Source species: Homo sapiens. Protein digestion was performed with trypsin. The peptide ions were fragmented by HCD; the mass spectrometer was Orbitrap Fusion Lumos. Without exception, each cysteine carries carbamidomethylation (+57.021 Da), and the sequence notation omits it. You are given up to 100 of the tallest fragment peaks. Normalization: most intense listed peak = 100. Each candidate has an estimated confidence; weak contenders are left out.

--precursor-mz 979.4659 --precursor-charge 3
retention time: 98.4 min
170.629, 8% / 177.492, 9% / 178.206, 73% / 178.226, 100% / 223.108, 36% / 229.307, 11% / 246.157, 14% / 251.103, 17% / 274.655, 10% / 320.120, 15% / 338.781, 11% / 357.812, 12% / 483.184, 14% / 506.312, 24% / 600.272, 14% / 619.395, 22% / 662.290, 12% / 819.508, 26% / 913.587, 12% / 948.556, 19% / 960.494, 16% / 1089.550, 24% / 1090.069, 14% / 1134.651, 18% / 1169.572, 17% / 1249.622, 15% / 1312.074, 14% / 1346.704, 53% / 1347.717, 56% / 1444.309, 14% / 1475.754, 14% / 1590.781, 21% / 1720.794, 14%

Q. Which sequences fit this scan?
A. SYSYVCGISSK[GG]DEPDWESLIFLAR
Confidence: 0.99
Competing matches: none

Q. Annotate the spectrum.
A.
ion	m/z
a2	223.108
y2	246.157
b2	251.103
b3-H2O	320.120
b4-H2O	483.184
y4	506.312
b5	600.272
y5	619.395
y7	819.508
y8	948.556
y15++	960.494
y9	1134.651
y11	1346.704
y11 isotope	1347.717
y12	1475.754
y13	1590.781

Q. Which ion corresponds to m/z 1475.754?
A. The signal at m/z 1475.754 is annotated y12: the last 12 residues (EPDWESLIFLAR), charge 1+.

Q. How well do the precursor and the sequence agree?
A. theoretical_mz=979.4639; error=+2.1 ppm.

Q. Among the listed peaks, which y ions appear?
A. y2, y4, y5, y7, y8, y9, y11, y12, y13 and y15.